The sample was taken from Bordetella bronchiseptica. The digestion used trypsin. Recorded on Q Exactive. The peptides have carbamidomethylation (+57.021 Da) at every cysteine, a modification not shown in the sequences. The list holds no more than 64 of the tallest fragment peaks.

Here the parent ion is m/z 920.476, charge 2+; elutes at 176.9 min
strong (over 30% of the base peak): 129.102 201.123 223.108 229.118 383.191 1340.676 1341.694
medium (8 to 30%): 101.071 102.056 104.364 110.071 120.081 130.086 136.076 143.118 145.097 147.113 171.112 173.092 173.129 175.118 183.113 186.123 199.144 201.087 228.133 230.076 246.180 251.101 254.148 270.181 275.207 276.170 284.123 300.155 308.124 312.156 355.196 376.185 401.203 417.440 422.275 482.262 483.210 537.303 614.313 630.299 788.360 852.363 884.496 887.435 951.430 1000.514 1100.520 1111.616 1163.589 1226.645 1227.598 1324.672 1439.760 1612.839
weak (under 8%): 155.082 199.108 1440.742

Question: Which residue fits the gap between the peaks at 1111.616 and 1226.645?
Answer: Spacing 115.029 -> aspartate (D), residue mass 115.027.

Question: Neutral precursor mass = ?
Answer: 1838.937 Da; that is (m/z − 1.00728) times 2.

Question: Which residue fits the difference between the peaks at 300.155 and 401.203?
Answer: The spacing comes out at 101.048. That corresponds to threonine (T), residue mass 101.048.

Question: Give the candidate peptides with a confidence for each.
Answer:
- VEATVNDNLSFLDFKK (high)

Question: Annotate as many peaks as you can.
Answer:
m/z 102.056: immonium E
m/z 120.081: immonium F
m/z 129.102: y1-H2O
m/z 130.086: y1-NH3
m/z 145.097: internal AT-CO
m/z 147.113: y1
m/z 155.082: internal AT-H2O
m/z 173.092: internal AT
m/z 201.087: internal EA
m/z 201.123: a2
m/z 228.133: internal NL
m/z 229.118: b2
m/z 230.076: internal ND
m/z 275.207: y2
m/z 276.170: internal FK
m/z 300.155: b3
m/z 376.185: internal FLD
m/z 383.191: b4-H2O
m/z 401.203: b4
m/z 422.275: y3
m/z 482.262: b5-H2O
m/z 537.303: y4
m/z 614.313: b6
m/z 884.496: y7
m/z 1111.616: y9
m/z 1226.645: y10
m/z 1340.676: y11
m/z 1439.760: y12

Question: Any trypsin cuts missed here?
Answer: The count is 1, after K15.

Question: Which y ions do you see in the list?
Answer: y1, y2, y3, y4, y7, y9, y10, y11 and y12.